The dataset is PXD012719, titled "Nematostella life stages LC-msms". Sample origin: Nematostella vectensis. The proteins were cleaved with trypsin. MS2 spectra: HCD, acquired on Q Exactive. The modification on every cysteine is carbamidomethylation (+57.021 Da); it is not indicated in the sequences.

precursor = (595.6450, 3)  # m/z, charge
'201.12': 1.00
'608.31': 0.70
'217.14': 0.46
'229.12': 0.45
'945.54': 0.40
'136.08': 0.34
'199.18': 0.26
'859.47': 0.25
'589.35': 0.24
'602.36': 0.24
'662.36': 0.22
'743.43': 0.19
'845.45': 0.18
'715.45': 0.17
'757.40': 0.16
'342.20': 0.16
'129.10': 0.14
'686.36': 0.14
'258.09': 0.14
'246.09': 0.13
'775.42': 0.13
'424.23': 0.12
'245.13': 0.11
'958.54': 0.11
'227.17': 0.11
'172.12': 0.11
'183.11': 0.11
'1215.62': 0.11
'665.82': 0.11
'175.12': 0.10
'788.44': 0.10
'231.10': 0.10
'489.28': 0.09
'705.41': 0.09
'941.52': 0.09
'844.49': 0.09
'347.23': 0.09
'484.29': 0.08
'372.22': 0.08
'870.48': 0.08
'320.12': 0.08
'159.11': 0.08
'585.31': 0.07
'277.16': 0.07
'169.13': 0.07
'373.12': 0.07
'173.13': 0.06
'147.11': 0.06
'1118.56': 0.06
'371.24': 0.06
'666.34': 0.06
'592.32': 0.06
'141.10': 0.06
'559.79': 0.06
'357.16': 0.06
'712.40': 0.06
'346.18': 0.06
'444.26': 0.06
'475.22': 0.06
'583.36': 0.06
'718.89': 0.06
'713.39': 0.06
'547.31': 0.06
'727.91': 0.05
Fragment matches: 201.12 a2+, 608.31 y10++, 229.12 b2+, 859.47 y7+, 342.20 b3+, 129.10 y1-H2O+, 958.54 y8+, 1215.62 y10+, 665.82 y11++, 347.23 y3+, 484.29 y4+, 373.12 int DPC, 147.11 y1+, 1118.56 y9+, 559.79 y9++, 357.16 int PCV, 712.40 y6+, 583.36 y5+
Putative IDs:
1) DLLLDPCVFEVHSLK, 99%
Modified residues: only the fixed ones; Monoisotopic mass: 1783.9179 Da; Precursor error: -2.6 ppm; Backbone bonds with an ion: 12 of 14; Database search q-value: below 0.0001; Measured neutral mass: 1783.913 Da; Order not fixed by the main ion series: D1-L2, S13-L14
Another precursor seems to contribute: MITEIITNVR (2+), giving 175.12 y1+, 245.13 b2+, 346.18 b3+, 475.22 b4+, 489.28 y4+, 602.36 y5+, 715.45 y6+, 844.49 y7+, 945.54 y8+